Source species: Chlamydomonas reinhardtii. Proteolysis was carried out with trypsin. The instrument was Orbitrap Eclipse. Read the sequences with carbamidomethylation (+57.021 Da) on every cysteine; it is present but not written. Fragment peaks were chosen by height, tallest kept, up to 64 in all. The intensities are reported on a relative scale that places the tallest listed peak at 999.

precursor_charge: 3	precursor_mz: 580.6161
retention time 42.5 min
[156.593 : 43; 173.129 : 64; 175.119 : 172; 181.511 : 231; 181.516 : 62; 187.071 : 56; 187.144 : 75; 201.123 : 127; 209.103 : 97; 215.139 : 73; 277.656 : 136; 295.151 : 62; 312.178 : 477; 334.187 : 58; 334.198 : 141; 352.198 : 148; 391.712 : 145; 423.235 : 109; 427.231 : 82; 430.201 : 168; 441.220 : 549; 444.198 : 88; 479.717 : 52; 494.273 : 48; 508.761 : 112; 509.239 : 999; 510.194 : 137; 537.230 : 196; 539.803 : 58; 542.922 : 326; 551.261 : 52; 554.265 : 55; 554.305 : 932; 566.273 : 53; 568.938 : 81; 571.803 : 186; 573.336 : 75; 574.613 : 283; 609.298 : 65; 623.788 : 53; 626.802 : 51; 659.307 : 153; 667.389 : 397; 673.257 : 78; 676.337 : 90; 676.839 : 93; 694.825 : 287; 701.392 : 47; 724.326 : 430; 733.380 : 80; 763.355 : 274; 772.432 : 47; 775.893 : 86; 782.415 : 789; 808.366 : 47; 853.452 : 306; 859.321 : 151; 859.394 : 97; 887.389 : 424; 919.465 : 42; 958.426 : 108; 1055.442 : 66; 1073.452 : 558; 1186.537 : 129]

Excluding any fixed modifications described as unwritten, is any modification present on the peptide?
Modifications to report: none.

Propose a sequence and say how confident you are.
LTHAADDYADILEHR
Confidence: 99%

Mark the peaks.
509.24,y_13 3+
554.31,y_4
782.42,y_6
1073.45,b_10
441.22,y_3
312.18,y_2
724.33,b_7
887.39,b_8
667.39,y_5
542.92,y_14 3+
853.45,y_7
694.83,y_12 2+
574.61,precursor-H2O 3+
763.36,y_13 2+
537.23,b_10 2+
175.12,y_1
659.31,y_11 2+
352.20,b_3
391.71,y_6 2+
334.20,y_5 2+
277.66,y_4 2+
1186.54,b_11
508.76,y_8 2+
423.24,b_4
958.43,b_9
859.39,a_8
209.10,int HA
444.20,b_8 2+
427.23,y_7 2+
187.14,a_2
215.14,b_2
1055.44,b_10-H2O
609.30,b_6
295.15,y_2-NH3
334.19,b_3-H2O
187.07,int AD
623.79,y_10 2+
566.27,y_9 2+
479.72,b_9 2+
494.27,b_5
156.59,y_2 2+